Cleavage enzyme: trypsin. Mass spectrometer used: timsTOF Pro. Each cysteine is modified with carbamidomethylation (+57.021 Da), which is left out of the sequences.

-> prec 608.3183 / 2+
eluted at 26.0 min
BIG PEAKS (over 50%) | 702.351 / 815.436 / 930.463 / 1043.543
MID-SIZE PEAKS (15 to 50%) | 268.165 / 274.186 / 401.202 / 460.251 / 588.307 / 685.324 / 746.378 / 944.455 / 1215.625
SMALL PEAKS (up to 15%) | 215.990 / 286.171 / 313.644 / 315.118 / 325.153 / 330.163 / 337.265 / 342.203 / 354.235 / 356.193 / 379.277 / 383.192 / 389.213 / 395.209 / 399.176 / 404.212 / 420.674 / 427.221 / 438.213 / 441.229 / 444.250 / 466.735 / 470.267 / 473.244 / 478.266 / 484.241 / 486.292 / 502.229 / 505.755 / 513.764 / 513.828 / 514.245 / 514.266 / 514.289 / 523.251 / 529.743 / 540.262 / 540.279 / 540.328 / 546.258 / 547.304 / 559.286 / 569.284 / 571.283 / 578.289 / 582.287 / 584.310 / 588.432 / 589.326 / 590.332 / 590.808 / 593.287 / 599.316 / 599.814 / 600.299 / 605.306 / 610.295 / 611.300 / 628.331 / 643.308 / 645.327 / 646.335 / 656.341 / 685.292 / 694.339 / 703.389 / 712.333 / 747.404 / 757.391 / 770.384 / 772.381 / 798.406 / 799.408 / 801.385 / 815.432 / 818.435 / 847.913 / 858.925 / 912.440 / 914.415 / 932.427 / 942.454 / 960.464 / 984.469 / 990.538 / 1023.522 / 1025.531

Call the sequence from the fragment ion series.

The precursor at m/z 608.3183, charge 2+, has a neutral mass of 1214.622 Da.

y-ion ladder, read starting at the C-terminus, from H2O plus a proton (19.018):
y2 274.186: +255.168 = maybe R + V; order not shown
y3 389.213: +115.027 = D
y4 460.251: +71.038 = A
y5 588.307: +128.056 = Q
y6 702.351: +114.044 = N
y7 815.436: +113.085 = L/I
y8 930.463: +115.027 = D
y9 1043.543: +113.080 = L/I
Difference between MH+ and the last y ion: 172.09 = maybe A + T; order not shown

b series, read from the N-terminus, starting from a proton (1.007):
b ion 286.171: +285.164 = maybe V + W; order not shown
b ion 401.202: +115.031 = D
b ion 514.289: +113.087 = L/I
b ion 628.331: +114.042 = N
b ion 942.454: +314.123 = maybe Q + W; order not shown
Delta mass, final b ion to full peptide (MH+ minus water): 255.16 = maybe R + V; order not shown

What the steps support is {172.09}LDLNQAD{255.168}; they leave the rest open. Leu and Ile weigh the same, so both are written L.

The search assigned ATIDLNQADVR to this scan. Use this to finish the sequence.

172.09 Da is AT, whose residues add up to 172.085.
255.168 Da is VR, whose residues add up to 255.170.
Whole peptide: calculated 1214.626 Da, measured 1214.622.

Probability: 0.99
Peak assignments: 268.165 b3-H2O; 274.186 y2; 286.171 b3; 330.163 internal-TID; 342.203 internal-IDL; 356.193 internal-LNQ; 383.192 b4-H2O; 389.213 y3; 401.202 b4; 460.251 y4; 486.292 a5; 513.764 y9-NH3++; 514.289 b5; 571.283 y5-NH3; 588.307 y5; 599.316 precursor-H2O++; 599.814 precursor-NH3++; 611.300 b6-NH3; 628.331 b6; 685.324 y6-NH3; 702.351 y6; 798.406 y7-NH3; 815.436 y7; 912.440 y8-H2O; 930.463 y8; 942.454 b9; 1023.522 b10-H2O; 1025.531 y9-H2O; 1043.543 y9; 1215.625 precursor